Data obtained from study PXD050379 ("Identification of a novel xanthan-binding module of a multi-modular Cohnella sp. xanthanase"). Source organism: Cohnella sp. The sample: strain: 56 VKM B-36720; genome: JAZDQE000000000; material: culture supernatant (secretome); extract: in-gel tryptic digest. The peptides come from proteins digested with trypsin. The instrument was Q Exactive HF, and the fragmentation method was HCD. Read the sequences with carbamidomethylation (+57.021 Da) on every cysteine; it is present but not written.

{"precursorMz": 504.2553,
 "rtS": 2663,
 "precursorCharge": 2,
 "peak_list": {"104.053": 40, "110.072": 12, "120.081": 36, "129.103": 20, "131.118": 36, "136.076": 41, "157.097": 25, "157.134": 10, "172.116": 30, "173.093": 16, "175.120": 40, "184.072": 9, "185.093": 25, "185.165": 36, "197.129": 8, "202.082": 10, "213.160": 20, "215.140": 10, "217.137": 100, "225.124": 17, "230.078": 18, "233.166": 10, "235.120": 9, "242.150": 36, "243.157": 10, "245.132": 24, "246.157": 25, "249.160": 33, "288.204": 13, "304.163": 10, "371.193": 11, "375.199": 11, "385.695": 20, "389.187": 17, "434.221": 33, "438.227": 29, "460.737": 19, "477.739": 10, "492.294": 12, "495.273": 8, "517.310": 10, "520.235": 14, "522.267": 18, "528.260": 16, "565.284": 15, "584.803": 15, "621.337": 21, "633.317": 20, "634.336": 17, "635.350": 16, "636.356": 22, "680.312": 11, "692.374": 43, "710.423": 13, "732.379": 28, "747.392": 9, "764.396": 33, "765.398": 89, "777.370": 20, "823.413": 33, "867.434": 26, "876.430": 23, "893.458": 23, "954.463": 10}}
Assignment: SPMAEAVFR
Chance of being right: 0.99
Calculated monoisotopic mass: 1006.4906 Da
Error: +5.4 ppm
Share of listed intensity explained: 21%
Residues the ladder does not order: A6-F8
Peaks accounted for:
692.37 → y(6)+
175.12 → y(1)+
104.05 → Imm-M
120.08 → Imm-F
823.41 → y(7)+
157.10 → a(2)+
185.09 → b(2)+
621.34 → y(5)+
460.74 → y(8)++
492.29 → y(4)+
371.19 → internal AEAV